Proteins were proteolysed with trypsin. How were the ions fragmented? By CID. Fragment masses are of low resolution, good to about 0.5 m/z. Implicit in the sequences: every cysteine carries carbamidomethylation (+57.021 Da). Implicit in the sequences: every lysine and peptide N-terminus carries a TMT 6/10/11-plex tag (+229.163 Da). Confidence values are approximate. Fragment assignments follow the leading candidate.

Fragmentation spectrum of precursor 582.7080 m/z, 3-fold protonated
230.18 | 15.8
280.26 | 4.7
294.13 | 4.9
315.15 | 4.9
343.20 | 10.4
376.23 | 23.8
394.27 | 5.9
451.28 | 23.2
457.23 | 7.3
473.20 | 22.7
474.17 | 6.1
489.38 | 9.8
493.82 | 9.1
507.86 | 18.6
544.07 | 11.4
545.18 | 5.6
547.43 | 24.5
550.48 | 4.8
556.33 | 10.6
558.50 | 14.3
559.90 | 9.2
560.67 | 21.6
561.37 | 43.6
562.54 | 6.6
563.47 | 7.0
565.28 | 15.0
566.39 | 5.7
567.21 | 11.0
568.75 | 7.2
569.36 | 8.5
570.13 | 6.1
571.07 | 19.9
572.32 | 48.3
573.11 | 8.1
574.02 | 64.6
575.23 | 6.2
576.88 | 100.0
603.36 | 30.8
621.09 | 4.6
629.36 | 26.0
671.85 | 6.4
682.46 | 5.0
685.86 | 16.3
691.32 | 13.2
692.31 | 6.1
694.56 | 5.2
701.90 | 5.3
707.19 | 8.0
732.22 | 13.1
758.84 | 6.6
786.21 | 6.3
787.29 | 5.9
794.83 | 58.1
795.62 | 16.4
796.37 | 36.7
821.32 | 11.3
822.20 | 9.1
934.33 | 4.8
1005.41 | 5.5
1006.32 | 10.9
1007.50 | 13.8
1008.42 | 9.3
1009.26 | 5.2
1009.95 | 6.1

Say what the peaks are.
y1 at 376.23, y2 at 489.38, y3 at 603.36, y4 at 732.22, b3(2+) at 394.27, b4(2+) at 451.28, b5(2+) at 507.86, b6(2+) at 572.32, b7(2+) at 629.36, b8(2+) at 685.86, b2-H2O at 682.46, precursor-H2O(3+) at 576.88

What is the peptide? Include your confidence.
1. KISNLENLK: secure

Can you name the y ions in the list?
y1, y2, y3 and y4.

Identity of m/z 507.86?
Ion b5(2+) is the peak at m/z 507.86: the first 5 residues (KISNL), charge 2+.

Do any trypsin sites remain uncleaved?
1 skipped, after K1.